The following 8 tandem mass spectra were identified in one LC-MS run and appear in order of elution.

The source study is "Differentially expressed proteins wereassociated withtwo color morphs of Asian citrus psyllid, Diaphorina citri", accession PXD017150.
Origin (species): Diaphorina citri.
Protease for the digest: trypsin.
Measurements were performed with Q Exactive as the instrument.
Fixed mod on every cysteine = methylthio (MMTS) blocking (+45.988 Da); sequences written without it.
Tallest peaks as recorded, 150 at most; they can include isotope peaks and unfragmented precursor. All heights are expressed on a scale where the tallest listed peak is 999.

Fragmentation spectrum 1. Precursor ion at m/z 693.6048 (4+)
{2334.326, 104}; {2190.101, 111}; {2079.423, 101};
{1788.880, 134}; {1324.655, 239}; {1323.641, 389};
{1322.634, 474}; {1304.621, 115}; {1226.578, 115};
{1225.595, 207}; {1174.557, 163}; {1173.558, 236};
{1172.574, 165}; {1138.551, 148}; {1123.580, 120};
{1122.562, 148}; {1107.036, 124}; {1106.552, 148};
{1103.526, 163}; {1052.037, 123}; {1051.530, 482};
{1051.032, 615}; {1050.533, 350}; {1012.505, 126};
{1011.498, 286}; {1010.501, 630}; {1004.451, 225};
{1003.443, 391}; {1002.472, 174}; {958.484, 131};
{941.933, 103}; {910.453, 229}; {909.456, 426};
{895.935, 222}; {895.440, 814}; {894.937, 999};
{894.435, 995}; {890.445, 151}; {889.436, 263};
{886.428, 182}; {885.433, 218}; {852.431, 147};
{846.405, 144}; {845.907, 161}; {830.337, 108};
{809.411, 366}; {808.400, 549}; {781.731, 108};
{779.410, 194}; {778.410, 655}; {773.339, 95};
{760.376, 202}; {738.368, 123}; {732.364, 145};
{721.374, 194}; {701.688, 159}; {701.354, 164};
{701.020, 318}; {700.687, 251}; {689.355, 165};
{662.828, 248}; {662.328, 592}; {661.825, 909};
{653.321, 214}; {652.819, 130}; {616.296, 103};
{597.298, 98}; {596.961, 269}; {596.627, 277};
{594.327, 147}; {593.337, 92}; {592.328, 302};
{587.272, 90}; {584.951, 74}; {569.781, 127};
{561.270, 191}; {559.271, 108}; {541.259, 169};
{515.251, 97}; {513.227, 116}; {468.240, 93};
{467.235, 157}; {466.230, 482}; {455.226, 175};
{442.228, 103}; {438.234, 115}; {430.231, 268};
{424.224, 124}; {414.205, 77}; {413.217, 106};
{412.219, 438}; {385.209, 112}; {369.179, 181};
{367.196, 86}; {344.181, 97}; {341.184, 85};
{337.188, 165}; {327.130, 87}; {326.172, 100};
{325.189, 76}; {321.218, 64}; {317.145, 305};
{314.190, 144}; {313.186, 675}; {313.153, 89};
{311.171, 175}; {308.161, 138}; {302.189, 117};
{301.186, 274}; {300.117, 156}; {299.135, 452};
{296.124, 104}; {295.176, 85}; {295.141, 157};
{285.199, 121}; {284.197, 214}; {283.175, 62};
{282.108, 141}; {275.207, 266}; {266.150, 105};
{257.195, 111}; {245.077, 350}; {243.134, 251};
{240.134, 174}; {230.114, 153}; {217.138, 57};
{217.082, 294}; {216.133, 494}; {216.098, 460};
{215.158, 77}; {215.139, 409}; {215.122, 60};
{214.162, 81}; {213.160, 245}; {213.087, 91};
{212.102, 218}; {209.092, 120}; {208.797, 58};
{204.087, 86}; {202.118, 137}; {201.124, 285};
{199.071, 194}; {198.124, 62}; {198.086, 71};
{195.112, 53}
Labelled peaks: y2 275.207 | y5 592.328 | y6 721.374 | y7 808.400 | y8 909.456 | y8^2 455.226 | y9 1010.501 | y10 1138.551 | y10^2 569.781 | y11 1225.595 | y12 1322.634 | y12^2 661.825 | y16^2 845.907 | y17^2 894.435 | y17^3 596.627 | y18^2 958.484 | y20^2 1050.533 | y20^3 700.687 | b2 201.124 | b4 430.231 | y2-H2O 257.195 | y10-NH3^2 561.270 | y12-H2O 1304.621 | y12-H2O^2 652.819 | y12-NH3^2 653.321 | y17-H2O^2 885.433 | y21-NH3^2 1106.552 | b3-H2O 311.171 | b4-H2O 412.219 | a3 301.186 | precursor-NH3^4 689.355 | PP internal 195.112 | SQ-H2O internal 198.086 | SK-H2O internal 198.124 | SE-H2O internal 199.071 | QT-CO internal 202.118 | QT-H2O internal 212.102 | TI internal 215.139 | SQ internal 216.098 | SK internal 216.133 | SE internal 217.082 | QT internal 230.114 | PAA internal 240.134 | IE internal 243.134 | PPA internal 266.150 | PSQ-H2O internal 295.141 | PSK-H2O internal 295.176 | SQT-H2O internal 299.135 | PSQ internal 313.153 | PSK internal 313.186 | SQT internal 317.145 | TIE-H2O internal 326.172 | PPAA internal 337.188 | TIE internal 344.181 | PAAE internal 369.179 | EPSK internal 442.228 | PPAAE internal 466.230 | SK internal M+1 217.138 | a3 M+1 302.189 | PSK internal M+1 314.190 | PPAAE internal M+1 467.235 | PPAAE internal M+2 468.240 | y5 M+1 593.337 | y17^3 M+1 596.961 | y17^3 M+2 597.298 | y12^2 M+1 662.328 | y12^2 M+2 662.828 | y20^3 M+1 701.020 | y20^3 M+2 701.354 | y20^3 M+3 701.688 | y16^2 M+1 846.405 | y17^2 M+1 894.937 | y17^2 M+2 895.440 | y17^2 M+3 895.935 | y8 M+1 910.453 | y9 M+1 1011.498 | y9 M+2 1012.505 | y20^2 M+1 1051.032 | y20^2 M+2 1051.530 | y20^2 M+3 1052.037 | y12 M+1 1323.641 | y12 M+2 1324.655
Interpretation: ISQTIEPSKPPAAEPSQTTSESTEKK
Probability: 0.95
Competing matches: none found
Molecular formula: C117H195N31O46 | Precursor error: +1.0 ppm | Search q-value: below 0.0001

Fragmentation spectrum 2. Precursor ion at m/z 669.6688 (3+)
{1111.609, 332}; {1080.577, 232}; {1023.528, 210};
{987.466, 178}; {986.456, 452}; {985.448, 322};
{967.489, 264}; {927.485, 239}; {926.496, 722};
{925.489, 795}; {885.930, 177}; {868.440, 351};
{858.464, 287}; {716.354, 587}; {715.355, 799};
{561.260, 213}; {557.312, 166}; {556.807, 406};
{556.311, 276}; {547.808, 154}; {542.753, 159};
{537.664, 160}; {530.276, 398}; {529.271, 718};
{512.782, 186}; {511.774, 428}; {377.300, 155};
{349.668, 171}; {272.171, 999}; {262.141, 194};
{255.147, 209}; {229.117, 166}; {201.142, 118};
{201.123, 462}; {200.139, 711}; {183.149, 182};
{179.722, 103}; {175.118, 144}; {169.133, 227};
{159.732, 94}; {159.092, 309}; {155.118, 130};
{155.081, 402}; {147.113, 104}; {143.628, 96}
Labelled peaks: y1 175.118 | y2 272.171 | y5 529.271 | y6 715.355 | y8 925.489 | y9^2 511.774 | b9 985.448 | y2-NH3 255.147 | y6-NH3^2 349.668 | GP internal 155.081 | imm(W) 159.092 | y5 M+1 530.276 | y6 M+1 716.354 | y8 M+1 926.496
Interpretation: YPIHTGMQGPPIWGAEPR
Probability: 0.90
Competing matches: none found
Molecular formula: C92H135N25O24S | Precursor error: +0.7 ppm | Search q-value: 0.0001

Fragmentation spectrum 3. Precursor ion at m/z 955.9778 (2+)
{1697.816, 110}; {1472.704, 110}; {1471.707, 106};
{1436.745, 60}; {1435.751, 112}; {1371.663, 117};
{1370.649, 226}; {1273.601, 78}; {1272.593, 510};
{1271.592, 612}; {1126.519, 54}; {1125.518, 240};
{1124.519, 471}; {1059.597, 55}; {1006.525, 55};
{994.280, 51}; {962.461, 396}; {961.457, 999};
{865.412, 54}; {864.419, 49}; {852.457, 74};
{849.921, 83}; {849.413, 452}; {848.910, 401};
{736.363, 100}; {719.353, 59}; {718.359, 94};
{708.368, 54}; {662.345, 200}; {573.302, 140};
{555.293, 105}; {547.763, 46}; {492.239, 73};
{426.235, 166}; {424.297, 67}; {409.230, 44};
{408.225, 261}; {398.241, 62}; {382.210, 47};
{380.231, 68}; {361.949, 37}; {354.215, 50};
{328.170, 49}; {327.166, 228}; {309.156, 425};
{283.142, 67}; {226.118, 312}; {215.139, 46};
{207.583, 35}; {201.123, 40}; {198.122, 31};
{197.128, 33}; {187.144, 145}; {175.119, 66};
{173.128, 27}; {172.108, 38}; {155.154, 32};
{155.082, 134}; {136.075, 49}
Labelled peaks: y1 175.119 | y4 492.239 | y6 662.345 | y9 961.457 | y10 1124.519 | y11 1271.592 | y12 1370.649 | y13 1471.707 | y13^2 736.363 | y16^2 848.910 | b2 215.139 | y5-H2O 573.302 | b2-H2O 197.128 | a2 187.144 | PG internal 155.082 | TV-CO internal 173.128 | TV internal 201.123 | PGA internal 226.118 | PGAT internal 327.166 | PGATV internal 426.235 | imm(Y) 136.075 | PGAT internal M+1 328.170 | y16^2 M+1 849.413 | y16^2 M+2 849.921 | y9 M+1 962.461 | y10 M+1 1125.518 | y10 M+2 1126.519 | y11 M+1 1272.593 | y11 M+2 1273.601 | y12 M+1 1371.663 | y13 M+1 1472.704
Interpretation: TIPGATVFYPSDAVSTER
Probability: 0.99
Competing matches: none found
Molecular formula: C85H131N21O29 | Precursor error: -0.6 ppm | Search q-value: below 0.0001

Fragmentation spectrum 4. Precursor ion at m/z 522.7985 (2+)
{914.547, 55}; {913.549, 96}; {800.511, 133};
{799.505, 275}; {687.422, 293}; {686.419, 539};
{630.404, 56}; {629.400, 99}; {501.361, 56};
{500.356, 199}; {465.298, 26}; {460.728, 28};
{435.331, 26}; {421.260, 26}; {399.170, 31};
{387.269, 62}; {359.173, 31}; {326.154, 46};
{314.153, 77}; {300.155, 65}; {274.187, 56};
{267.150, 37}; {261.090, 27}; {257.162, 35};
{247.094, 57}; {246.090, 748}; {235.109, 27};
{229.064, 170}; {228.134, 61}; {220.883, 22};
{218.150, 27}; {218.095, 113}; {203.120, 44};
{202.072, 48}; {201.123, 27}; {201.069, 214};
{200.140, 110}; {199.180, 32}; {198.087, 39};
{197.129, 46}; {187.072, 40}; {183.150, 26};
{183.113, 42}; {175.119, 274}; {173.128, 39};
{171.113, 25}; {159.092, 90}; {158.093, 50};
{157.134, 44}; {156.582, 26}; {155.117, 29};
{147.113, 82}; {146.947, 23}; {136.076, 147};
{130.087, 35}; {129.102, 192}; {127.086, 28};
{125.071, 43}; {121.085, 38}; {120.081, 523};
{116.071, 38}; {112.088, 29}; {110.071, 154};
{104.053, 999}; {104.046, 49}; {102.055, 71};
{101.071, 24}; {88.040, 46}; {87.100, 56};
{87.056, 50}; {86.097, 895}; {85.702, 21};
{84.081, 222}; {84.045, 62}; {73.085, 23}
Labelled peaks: y1 175.119 | y2 274.187 | y3 387.269 | y4 500.356 | y5 629.400 | y6 686.419 | y7 799.505 | y8 913.549 | b2 246.090 | b3 359.173 | y1-NH3 158.093 | y2-NH3 257.162 | b2-NH3 229.064 | b4-NH3 399.170 | a2 218.095 | IG internal 171.113 | GE internal 187.072 | NI-CO internal 200.140 | NI internal 228.134 | IGE internal 300.155 | imm(E-H2O) 84.045 | imm(L/I) 86.097 | imm(N) 87.056 | imm(E) 102.055 | imm(M) 104.053 | imm(R-NH3) 112.088 | imm(L/I) M+1 87.100 | b2 M+1 247.094 | y4 M+1 501.361 | y5 M+1 630.404 | y6 M+1 687.422 | y7 M+1 800.511 | y8 M+1 914.547
Interpretation: MNIGELLVR
Probability: 0.99
Competing matches: none found
Molecular formula: C45H81N13O13S | Precursor error: +2.6 ppm | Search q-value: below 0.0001

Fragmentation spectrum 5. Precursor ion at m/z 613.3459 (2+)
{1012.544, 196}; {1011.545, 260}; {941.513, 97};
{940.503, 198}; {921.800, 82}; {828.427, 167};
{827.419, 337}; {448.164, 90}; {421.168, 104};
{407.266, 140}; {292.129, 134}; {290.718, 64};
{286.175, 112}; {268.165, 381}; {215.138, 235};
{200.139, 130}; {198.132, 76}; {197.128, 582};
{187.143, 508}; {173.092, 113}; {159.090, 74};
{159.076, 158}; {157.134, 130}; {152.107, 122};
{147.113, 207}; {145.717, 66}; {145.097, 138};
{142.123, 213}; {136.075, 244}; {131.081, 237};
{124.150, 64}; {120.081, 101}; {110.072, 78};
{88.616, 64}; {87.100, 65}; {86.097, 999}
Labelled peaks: y1 147.113 | y3 407.266 | y6 827.419 | y7 940.503 | y8 1011.545 | b2 215.138 | b3 286.175 | b2-H2O 197.128 | b3-H2O 268.165 | a2 187.143 | TA-CO internal 145.097 | TA internal 173.092 | YQ internal 292.129 | YQE internal 421.168 | imm(L/I) 86.097 | imm(F) 120.081 | imm(Y) 136.075 | imm(L/I) M+1 87.100 | b2-H2O M+1 198.132 | y6 M+1 828.427 | y7 M+1 941.513 | y8 M+1 1012.544
Interpretation: LTALYQEFIK
Probability: 0.99
Competing matches: none found
Molecular formula: C59H92N12O16 | Precursor error: +1.5 ppm | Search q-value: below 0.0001

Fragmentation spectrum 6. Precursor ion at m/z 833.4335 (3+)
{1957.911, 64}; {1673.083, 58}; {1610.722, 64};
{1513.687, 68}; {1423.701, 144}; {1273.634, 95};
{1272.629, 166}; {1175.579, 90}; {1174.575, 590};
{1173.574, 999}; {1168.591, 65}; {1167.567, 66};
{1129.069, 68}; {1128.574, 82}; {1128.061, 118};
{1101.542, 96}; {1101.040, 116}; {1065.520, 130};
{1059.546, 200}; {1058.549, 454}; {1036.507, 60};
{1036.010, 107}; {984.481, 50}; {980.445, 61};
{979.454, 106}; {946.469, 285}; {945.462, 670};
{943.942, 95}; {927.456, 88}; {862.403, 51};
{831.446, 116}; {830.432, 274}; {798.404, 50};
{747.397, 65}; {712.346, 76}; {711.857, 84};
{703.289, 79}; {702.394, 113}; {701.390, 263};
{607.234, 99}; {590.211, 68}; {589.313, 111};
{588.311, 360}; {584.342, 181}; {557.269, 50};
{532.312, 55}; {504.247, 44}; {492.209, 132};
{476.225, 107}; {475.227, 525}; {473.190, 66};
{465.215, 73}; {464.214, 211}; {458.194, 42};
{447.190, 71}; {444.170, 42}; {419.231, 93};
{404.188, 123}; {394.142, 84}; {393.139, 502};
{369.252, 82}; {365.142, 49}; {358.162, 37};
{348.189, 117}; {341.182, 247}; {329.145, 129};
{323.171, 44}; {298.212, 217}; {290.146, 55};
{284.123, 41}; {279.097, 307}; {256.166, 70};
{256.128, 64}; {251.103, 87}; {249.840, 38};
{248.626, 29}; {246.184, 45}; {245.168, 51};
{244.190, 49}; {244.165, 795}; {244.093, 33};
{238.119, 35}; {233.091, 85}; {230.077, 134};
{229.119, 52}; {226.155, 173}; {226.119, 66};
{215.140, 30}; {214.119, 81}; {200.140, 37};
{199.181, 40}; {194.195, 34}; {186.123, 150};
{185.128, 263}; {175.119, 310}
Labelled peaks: y2 244.165 | y5 584.342 | y6 747.397 | y16^2 927.456 | y18^2 1065.520 | y19^2 1101.040 | b2 185.128 | b3 298.212 | b4 369.252 | b5 532.312 | b20^2 1128.061 | y2-H2O 226.155 | y3-H2O 341.182 | AEQ internal 329.145 | IAY internal 348.189 | AYLA internal 419.231 | YGKD internal 464.214 | AEQY internal 492.209 | YPKD internal 504.247 | y2 M+1 245.168 | YGKD internal M+1 465.215 | y19^2 M+1 1101.542
Interpretation: AIIAYLAEQYGKDDSLYPKDPK
Probability: 0.90
Competing matches: none found
Molecular formula: C115H176N26O36 | Precursor error: +1.8 ppm | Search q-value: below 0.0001

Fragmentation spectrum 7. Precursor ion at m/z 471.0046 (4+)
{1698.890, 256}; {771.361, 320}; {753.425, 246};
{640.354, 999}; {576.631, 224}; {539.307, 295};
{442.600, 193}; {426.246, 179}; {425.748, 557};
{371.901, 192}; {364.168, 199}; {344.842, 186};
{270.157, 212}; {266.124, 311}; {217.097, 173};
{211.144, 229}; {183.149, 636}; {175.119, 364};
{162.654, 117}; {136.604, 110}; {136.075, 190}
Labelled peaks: y1 175.119 | y4 539.307 | y4^2 270.157 | y5 640.354 | y6 753.425 | y7^2 425.748 | b3 266.124 | b7 771.361 | LP-CO internal 183.149 | LP internal 211.144 | y7^2 M+1 426.246
Interpretation: GAHFPFNFLPITHLNR
Probability: 0.90
Competing matches: none found
Molecular formula: C90H129N25O20 | Precursor error: +2.5 ppm | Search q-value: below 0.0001

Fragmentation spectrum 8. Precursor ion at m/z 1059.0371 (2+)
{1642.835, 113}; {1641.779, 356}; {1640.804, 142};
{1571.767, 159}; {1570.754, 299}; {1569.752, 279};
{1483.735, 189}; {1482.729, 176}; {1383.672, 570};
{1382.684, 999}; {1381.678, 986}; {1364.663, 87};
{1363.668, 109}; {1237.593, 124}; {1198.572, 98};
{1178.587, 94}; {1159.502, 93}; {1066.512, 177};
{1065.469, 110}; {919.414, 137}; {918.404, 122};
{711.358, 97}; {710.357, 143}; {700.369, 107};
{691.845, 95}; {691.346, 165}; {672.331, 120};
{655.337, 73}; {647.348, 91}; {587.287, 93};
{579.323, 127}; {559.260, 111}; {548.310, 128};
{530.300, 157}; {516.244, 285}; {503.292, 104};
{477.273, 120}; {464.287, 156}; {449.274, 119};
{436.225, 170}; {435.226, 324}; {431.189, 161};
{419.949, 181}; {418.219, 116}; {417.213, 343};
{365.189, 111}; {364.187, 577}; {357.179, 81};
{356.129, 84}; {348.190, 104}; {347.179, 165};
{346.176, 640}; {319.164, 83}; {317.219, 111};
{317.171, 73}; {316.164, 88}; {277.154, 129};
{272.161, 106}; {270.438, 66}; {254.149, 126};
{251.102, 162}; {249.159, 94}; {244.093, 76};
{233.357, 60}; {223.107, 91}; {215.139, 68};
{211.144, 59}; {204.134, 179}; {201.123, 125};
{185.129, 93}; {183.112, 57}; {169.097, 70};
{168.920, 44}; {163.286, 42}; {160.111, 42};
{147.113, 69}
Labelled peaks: y1 147.113 | y2 204.134 | y3 317.219 | y4 464.287 | y5 579.323 | y6 710.357 | y9 1066.512 | y12 1381.678 | y12^2 691.346 | y13 1482.729 | y14 1569.752 | y15 1640.804 | b2 201.123 | b3 364.187 | b4 477.273 | b5 548.310 | y12-H2O 1363.668 | b2-H2O 183.112 | b3-H2O 346.176 | b5-H2O 530.300 | a4 449.274 | PA internal 169.097 | LA internal 185.129 | SY-CO internal 223.107 | DQ internal 244.093 | YL-CO internal 249.159 | SY internal 251.102 | LAS-H2O internal 254.149 | LAS internal 272.161 | YL internal 277.154 | PAF internal 316.164 | YLA internal 348.190 | DQI internal 357.179 | TPAF internal 417.213 | PAFD internal 431.189 | SYLA internal 435.226 | PAFDQI internal 672.331 | b3-H2O M+1 347.179 | b3 M+1 365.189 | TPAF internal M+1 418.219 | y12^2 M+1 691.845 | y6 M+1 711.358 | y12-H2O M+1 1364.663 | y12 M+1 1382.684 | y13 M+1 1483.735 | y14 M+1 1570.754 | y14 M+2 1571.767
Interpretation: LSYLASTPAFDQIMDFLGK
Probability: 0.99
Competing matches: none found
Molecular formula: C98H149N21O29S | Precursor error: +2.2 ppm | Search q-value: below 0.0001